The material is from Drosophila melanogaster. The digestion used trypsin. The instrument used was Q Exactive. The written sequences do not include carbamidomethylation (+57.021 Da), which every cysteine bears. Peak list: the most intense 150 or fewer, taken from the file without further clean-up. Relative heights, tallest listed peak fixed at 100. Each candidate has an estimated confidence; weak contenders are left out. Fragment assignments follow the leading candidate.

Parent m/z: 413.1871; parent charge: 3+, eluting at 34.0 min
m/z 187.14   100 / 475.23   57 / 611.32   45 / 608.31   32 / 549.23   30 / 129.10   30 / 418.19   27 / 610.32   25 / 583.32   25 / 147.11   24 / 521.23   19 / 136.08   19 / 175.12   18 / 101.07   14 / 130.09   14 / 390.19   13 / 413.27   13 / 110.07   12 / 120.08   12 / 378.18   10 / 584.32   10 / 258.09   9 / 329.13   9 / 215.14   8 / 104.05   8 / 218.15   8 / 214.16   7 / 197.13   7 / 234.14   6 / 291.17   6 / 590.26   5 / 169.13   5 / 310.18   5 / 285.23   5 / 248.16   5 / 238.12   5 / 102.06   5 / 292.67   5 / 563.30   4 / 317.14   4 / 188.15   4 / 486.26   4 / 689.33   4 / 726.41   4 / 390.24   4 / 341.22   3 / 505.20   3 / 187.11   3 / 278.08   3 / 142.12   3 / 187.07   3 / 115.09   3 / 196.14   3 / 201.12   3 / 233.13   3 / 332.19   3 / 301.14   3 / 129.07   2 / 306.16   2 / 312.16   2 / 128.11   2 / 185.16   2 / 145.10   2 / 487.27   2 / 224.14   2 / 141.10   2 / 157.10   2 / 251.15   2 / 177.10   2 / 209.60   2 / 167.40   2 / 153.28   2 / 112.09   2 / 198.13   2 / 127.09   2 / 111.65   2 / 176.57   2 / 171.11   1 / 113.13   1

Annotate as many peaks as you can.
[(147.11, "y1"), (218.15, "y2"), (378.18, "y3"), (475.23, "y4"), (238.12, "y4²⁺"), (590.26, "y5"), (689.33, "y6"), (317.14, "b2"), (418.19, "b3"), (209.60, "b3²⁺"), (549.23, "b4"), (129.10, "y1-H2O"), (130.09, "y1-NH3"), (201.12, "y2-NH3"), (390.19, "a3"), (521.23, "a4"), (312.16, "internal-VDP"), (329.13, "internal-PCA"), (104.05, "imm. M"), (112.09, "imm. R-NH3")]

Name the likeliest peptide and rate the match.
RCTMVDPCAK
Probability: 99%

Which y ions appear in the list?
y1, y2, y3, y4, y5 and y6.